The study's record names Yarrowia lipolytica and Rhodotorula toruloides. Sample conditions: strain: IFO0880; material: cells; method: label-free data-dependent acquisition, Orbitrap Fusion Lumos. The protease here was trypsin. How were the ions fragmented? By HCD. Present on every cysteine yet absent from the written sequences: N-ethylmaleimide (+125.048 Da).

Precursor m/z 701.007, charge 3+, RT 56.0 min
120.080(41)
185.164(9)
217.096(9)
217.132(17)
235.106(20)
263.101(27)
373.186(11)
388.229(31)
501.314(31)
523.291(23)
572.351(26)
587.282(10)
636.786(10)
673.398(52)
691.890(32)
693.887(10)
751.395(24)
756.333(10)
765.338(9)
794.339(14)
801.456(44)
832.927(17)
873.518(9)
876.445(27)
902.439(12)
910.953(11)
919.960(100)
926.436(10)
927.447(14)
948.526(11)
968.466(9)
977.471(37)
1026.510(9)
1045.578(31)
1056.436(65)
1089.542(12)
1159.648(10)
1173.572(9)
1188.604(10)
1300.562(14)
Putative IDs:
- FDSSYDRGQPFQTAIGVGR | confident, 99%
PTMs: none
Formula: C92H137N27O30
Theoretical neutral mass: 2100.0025 Da
Intensity explained: 79%
Bond coverage: 13 of 18
Residues the ladder does not order: R7-Q9, G16-R19
Assignments:
- imm. F, 120.080
- a2, 235.106
- b2, 263.101
- internal QPF, 373.186
- y4, 388.229
- y5, 501.314
- y10^2, 523.291
- y6, 572.351
- y7, 673.398
- y13^2, 693.887
- y14^2, 751.395
- b13-H2O^2, 756.333
- b13^2, 765.338
- y8, 801.456
- y15^2, 832.927
- y16^2, 876.445
- y17-H2O^2, 910.953
- y17^2, 919.960
- b17-H2O^2, 926.436
- y9, 948.526
- y18-H2O^2, 968.466
- y18^2, 977.471
- y10, 1045.578
- b9, 1056.436
- b11, 1300.562